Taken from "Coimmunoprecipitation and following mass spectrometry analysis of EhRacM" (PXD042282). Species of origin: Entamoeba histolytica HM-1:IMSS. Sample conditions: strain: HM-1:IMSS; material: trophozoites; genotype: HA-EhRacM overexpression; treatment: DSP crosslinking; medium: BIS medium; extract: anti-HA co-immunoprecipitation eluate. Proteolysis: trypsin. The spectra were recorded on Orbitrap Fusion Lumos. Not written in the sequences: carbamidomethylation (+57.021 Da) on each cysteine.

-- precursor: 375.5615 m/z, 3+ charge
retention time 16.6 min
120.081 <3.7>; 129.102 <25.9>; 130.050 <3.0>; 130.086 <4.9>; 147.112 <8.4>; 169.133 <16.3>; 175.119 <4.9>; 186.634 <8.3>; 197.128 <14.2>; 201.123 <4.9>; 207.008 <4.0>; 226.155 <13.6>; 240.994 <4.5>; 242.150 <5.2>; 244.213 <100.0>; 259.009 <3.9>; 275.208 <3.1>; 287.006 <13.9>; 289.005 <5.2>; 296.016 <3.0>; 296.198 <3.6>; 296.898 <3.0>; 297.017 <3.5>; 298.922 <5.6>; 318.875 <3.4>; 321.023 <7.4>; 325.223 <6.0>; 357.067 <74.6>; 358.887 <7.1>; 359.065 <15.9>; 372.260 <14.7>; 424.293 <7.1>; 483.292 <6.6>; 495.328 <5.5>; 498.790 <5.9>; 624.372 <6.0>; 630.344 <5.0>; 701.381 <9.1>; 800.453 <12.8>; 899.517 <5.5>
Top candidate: KPVVAEEPKK 99%
Chemical formula: C51H89N13O15; Calculated monoisotopic mass: 1123.6601 Da; Matched intensity: 34%; Bond coverage: 9 of 9; Precursor neutral mass: 1123.663 Da
Fragment matches: 129.10 [y1-H2O], 130.09 [y1-NH3], 147.11 [y1], 186.63 [y3++], 226.16 [b2], 242.15 [y4-H2O++], 275.21 [y2], 296.20 [PVV internal], 325.22 [b3], 372.26 [y3], 424.29 [b4], 483.29 [y4-H2O], 495.33 [b5], 498.79 [y9++], 624.37 [b6], 630.34 [y5], 701.38 [y6], 800.45 [y7], 899.52 [y8]